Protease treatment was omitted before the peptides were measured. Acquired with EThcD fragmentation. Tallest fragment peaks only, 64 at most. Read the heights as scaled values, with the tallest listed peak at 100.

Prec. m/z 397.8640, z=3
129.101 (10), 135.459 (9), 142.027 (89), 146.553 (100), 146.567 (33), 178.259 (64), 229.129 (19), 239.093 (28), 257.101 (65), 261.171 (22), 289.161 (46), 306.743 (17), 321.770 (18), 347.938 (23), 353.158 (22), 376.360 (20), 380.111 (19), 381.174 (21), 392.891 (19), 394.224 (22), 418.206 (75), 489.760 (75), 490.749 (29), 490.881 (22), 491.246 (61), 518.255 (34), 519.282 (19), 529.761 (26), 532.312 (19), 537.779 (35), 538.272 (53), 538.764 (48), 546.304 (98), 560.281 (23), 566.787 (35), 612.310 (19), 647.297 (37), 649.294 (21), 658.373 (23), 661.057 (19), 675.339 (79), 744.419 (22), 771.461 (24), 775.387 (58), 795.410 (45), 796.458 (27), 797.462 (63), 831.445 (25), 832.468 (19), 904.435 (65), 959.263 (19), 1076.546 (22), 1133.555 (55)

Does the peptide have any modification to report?
None.

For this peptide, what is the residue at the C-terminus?
P = proline.

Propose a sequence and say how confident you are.
RDEKERFDP, 99%

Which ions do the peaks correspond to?
289.161 → c2
418.206 → c3
489.760 → c7++
518.255 → z4
529.761 → b8-H2O++
538.764 → b8++
546.304 → c4
647.297 → z5
675.339 → c5
775.387 → z6
831.445 → c6
904.435 → z7